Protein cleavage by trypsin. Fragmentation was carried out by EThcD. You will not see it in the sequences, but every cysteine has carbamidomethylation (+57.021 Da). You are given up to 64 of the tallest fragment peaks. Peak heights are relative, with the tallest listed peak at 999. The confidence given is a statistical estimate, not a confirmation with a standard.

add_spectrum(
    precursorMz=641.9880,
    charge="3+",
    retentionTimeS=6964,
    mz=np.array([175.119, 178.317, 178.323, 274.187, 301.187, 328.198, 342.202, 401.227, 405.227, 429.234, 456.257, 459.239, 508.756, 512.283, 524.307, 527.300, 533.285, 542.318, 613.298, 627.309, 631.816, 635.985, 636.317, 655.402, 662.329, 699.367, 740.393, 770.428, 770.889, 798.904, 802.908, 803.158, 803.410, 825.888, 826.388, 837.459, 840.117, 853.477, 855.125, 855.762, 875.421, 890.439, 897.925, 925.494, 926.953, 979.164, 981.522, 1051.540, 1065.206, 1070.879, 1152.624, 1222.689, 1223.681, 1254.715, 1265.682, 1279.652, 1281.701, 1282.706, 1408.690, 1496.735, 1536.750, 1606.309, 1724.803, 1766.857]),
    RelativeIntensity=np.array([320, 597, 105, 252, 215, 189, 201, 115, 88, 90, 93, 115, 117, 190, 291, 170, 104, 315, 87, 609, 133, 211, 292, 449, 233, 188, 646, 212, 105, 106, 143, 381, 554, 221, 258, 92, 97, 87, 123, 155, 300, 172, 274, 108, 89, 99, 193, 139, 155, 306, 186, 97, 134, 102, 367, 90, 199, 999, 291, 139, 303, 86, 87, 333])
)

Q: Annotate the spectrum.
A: 175.119: y1+; 274.187: y2+; 405.227: y3+; 533.285: y4+; 662.329: y5+; 890.439: y7+; 613.298: y10++; 1496.735: y13+; 897.925: z16++; 699.367: b7+; 1051.540: c10+; 1279.652: c12+; 1408.690: c13+; 1536.750: c14+; 1766.857: c16+; 1724.803: z15+H+; 635.985: p-H2O+++; 636.317: p-NH3+++

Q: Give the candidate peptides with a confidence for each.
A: LADQTAVATYDIEQMVR, probability 99%
Likely also present: DIISILDPNPGK/2 at m/z 641.36, with 301.187: y3+; 342.202: b3+; 429.234: b4+; 512.283: y5+; 542.318: b5+; 627.309: y6+; 655.402: b6+; 740.393: y7+; 770.428: b7+; 853.477: y8+; 981.522: b9+